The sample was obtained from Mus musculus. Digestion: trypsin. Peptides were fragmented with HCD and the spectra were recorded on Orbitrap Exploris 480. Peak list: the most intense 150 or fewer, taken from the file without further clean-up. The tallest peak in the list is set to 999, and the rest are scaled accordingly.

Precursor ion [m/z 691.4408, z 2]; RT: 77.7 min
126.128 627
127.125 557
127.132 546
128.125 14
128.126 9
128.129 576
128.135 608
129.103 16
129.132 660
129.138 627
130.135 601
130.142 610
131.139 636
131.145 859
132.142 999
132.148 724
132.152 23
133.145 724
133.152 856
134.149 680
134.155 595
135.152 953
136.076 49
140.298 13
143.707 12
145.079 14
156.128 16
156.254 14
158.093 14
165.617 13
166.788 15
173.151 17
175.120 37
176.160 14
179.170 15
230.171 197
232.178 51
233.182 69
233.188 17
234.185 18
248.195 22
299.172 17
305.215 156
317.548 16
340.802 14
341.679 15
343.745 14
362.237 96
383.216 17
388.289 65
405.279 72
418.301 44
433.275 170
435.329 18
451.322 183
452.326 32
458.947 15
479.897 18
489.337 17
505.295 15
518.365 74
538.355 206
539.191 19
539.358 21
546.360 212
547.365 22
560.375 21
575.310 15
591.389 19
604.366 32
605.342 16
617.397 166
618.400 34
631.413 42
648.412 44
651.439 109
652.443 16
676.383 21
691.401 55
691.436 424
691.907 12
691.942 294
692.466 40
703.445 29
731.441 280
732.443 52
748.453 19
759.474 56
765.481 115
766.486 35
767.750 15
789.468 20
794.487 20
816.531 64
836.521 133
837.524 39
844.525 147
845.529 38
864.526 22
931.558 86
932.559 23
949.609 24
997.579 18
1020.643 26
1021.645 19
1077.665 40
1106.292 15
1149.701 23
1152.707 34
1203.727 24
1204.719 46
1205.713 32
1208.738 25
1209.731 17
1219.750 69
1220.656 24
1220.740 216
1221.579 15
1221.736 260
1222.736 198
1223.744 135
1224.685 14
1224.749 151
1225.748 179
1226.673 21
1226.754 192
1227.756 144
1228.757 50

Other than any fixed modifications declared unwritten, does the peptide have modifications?
Yes, the peptide is modified: a TMTpro tag on the N-terminus and a TMTpro tag on K8.

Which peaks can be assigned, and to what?
| m/z | ion |
|---|---|
| 451.32 | y1 |
| 538.36 | y2 |
| 651.44 | y3 |
| 765.48 | y4 |
| 836.52 | y5 |
| 949.61 | y6 |
| 1020.64 | y7 |
| 362.24 | b1 |
| 433.28 | b2 |
| 546.36 | b3 |
| 617.40 | b4 |
| 731.44 | b5 |
| 844.53 | b6 |
| 931.56 | b7 |
| 748.45 | y4-NH3 |
| 405.28 | a2 |
| 518.37 | a3 |
| 703.45 | a5 |
| 816.53 | a6 |
| 691.44 | parent²⁺ |
| 299.17 | LAN internal |
| 305.22 | tag ion |
| 126.13 | reporter |
| 127.13 | reporter |
| 127.13 | reporter |
| 128.13 | reporter |
| 128.13 | reporter |
| 128.13 | reporter |
| 128.14 | reporter |
| 129.13 | reporter |
| 129.14 | reporter |
| 130.14 | reporter |
| 130.14 | reporter |
| 131.14 | reporter |
| 131.15 | reporter |
| 132.14 | reporter |
| 132.15 | reporter |
| 132.15 | reporter |
| 133.15 | reporter |
| 133.15 | reporter |
| 134.15 | reporter |
| 134.16 | reporter |
| 135.15 | reporter |
| 452.33 | y1 iso1 |
| 539.36 | y2 iso1 |
| 547.37 | b3 iso1 |
| 618.40 | b4 iso1 |
| 652.44 | y3 iso1 |
| 691.94 | parent²⁺ iso1 |
| 732.44 | b5 iso1 |
| 766.49 | y4 iso1 |
| 837.52 | y5 iso1 |
| 845.53 | b6 iso1 |
| 932.56 | b7 iso1 |
| 1021.65 | y7 iso1 |

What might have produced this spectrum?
{"[TMTpro]-GALANLSK[TMTpro]": 0.99}

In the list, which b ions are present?
b1, b2, b3, b4, b5, b6 and b7.

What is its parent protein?
Transcription factor IIIB 90 kDa subunit (Brf1, Q8CFK2), residues 341 to 348.

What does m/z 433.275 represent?
That peak, m/z 433.275, is b2: the first 2 residues (GA), charge 1+.